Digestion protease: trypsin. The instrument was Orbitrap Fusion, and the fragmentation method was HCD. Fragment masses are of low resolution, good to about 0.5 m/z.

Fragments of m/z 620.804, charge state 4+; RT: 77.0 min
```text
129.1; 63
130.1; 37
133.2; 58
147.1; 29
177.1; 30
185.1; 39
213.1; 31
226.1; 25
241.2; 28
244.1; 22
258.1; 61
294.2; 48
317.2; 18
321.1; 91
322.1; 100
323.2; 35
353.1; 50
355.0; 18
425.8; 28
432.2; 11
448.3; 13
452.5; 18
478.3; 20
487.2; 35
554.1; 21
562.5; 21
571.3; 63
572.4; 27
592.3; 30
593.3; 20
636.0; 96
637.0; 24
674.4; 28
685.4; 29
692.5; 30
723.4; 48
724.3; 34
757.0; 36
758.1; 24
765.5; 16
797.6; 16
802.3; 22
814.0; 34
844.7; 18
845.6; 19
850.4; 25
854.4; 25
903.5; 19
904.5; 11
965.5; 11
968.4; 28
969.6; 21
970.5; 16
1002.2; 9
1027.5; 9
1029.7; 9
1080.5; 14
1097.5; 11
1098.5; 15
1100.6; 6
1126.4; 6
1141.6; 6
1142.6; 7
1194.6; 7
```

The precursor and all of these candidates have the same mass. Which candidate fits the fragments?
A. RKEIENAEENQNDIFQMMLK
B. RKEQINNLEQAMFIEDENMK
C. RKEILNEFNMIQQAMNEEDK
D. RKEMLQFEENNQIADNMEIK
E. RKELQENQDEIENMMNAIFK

Pick E, RKELQENQDEIENMMNAIFK.

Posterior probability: 99%
Peak labels: a1 or y1-H2O = 129.1 | y1 = 147.1 | y2 = 294.2 | y4 = 478.3 | b9(2+) = 571.3 | y5 = 592.3 | b10(2+) = 636.0 | b11(2+) = 692.5 | y6 = 723.4 | b12(2+) = 757.0 | b13(2+) = 814.0 | y7 = 854.4 | y8 = 968.4 | y8 M+1 = 969.6 | b16(2+) = 1002.2 | y9-NH3 = 1080.5 | y9 = 1097.5 | y18(2+) = 1098.5 | b9 = 1141.6